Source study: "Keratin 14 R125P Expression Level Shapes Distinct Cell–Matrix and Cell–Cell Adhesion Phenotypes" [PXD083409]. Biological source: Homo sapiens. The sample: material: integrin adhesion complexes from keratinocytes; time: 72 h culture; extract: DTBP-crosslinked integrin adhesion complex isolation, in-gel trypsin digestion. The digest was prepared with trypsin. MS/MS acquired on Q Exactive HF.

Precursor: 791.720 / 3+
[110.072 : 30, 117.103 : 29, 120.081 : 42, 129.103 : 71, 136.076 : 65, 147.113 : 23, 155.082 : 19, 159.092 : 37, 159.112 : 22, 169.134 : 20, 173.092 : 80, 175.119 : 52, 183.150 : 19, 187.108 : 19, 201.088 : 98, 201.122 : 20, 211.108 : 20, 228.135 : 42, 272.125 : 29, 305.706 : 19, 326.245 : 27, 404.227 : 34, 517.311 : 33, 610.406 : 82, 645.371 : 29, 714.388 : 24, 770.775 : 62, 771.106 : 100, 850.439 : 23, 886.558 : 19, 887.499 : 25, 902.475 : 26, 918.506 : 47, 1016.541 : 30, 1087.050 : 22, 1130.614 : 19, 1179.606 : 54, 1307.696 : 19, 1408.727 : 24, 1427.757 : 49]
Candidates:
1) AEAESWYQTKYEELQITAGR, probability 0.99
Modified residues: none; Calculated mass: 2372.1285 Da; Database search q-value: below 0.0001; From protein: Keratin, type II cytoskeletal 6B (KRT6B, P04259); Protein's organism: Homo sapiens; Stretches of unproven order: A1-E2, E4-W6, Y7-T9, E13-L14, T17-G19
Fragment ions: 175.119 is y1 | 404.227 is y4 | 517.311 is y5 | 645.371 is y6 | 887.499 is y8 | 1016.541 is y9 | 1179.606 is y10 | 1307.696 is y11 | 850.439 is y14++ | 201.088 is b2 | 272.125 is b3 | 173.092 is a2 | 136.076 is immonium Y | 159.092 is immonium W